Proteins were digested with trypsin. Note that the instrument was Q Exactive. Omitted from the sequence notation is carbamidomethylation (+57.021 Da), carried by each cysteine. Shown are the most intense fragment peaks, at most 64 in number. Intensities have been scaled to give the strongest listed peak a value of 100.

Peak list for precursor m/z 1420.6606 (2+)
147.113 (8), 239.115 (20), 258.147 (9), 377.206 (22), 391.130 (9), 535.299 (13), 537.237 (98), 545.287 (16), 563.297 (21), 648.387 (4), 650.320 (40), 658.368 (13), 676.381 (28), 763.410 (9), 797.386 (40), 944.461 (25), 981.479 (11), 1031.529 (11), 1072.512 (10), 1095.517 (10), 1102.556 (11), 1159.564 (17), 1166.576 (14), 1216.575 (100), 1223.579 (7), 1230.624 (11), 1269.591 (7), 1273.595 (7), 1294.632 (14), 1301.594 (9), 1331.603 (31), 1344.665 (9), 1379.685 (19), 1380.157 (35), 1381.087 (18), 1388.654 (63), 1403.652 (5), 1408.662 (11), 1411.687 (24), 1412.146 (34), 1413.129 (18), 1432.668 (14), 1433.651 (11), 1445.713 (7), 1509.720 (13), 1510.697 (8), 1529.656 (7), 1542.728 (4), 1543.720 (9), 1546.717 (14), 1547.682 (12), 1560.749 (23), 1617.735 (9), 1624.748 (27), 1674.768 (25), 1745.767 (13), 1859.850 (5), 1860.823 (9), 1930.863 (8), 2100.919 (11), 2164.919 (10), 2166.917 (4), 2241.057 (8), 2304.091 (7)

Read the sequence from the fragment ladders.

With a charge of 2+, the precursor at m/z 1420.6606 amounts to 2839.307 Da as a neutral molecule.

The y ladder begins at 19.018 (water plus a proton) and is read from the C-terminus:
y1 147.113: +128.095 = K
y3 377.206: +230.093 = a gap that may be E + T, or M + V (this step gives no order)
y4 537.237: +160.031 = C(+57.02)
y5 650.320: +113.083 = L/I
y6 797.386: +147.066 = F
y7 944.461: +147.075 = F
y8 1072.512: +128.051 = Q
y9 1159.564: +87.052 = S
y10 1216.575: +57.011 = G
y11 1331.603: +115.028 = maybe D
y12 1432.668: +101.065 = T
y13 1546.717: +114.049 = N
y14 1617.735: +71.018 = A
y15 1674.768: +57.033 = G
y17 1859.850: +185.082 = a gap that may be A + N, or G + Q (this step gives no order)
Delta (MH+ - last y): 980.46 = residues left unassigned

b series from the N-terminal end, starting value H+ (1.007):
b2 239.115: +238.108 = a gap that may be H + T (this step gives no order)
b 563.297: +324.182 = residues left unassigned
b 676.381: +113.084 = L/I
b 763.410: +87.029 = S
b 981.479: +218.069 = a gap that may be A + M(+15.99), or M + S (this step gives no order)
b 1095.517: +114.038 = N
b 1223.579: +128.062 = a gap that may be Q, or A + G (this step gives no order)
b 1294.632: +71.053 = A
b 1408.662: +114.030 = N
b 1509.720: +101.058 = T
b 1624.748: +115.028 = maybe D
b 2304.091: +679.343 = residues left unassigned

Across the two ladders, b 1095.517 to the complement of y 1674.768: 71.04 = A

These singly charged ions give only part of the sequence: <238.108><324.182>LS<218.069>NAGANT<115.028>GSQFFLC<230.093>K. Read L as L or I.

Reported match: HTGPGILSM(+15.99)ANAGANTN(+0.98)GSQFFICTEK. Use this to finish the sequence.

238.108 Da is HT, whose residues add up to 238.107.
324.182 Da is GPGI, whose residues add up to 324.180.
218.069 Da is M(+15.99)A, whose residues add up to 218.073.
115.028 Da is N(+0.98), whose residues add up to 115.027.
230.093 Da is TE, whose residues add up to 230.090.
Calculated mass 2839.291 Da; observed 2839.307 Da.

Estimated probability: 0.99
Ions assigned: 147.113: y(1), 239.115: b(2), 258.147: y(2)-H2O, 377.206: y(3), 391.130: int. CTE, 535.299: a(6), 537.237: y(4), 545.287: b(6)-H2O, 563.297: b(6), 648.387: a(7), 650.320: y(5), 658.368: b(7)-H2O, 676.381: b(7), 763.410: b(8), 797.386: y(6), 944.461: y(7), 981.479: b(10), 1031.529: b(11)-CH4SO, 1072.512: y(8), 1095.517: b(11), 1159.564: y(9), 1166.576: b(12), 1216.575: y(10), 1223.579: b(13), 1230.624: b(14)-CH4SO, 1294.632: b(14), 1301.594: y(25)^2, 1331.603: y(11), 1344.665: b(15)-CH4SO, 1388.654: prec-CH4SO^2, 1408.662: b(15), 1412.146: prec-NH3^2, 1432.668: y(12), 1445.713: b(16)-CH4SO, 1509.720: b(16), 1529.656: y(13)-NH3, 1546.717: y(13), 1560.749: b(17)-CH4SO, 1617.735: y(14), 1624.748: b(17), 1674.768: y(15), 1745.767: y(16), 1859.850: y(17), 1930.863: y(18), 2164.919: y(20), 2304.091: b(23)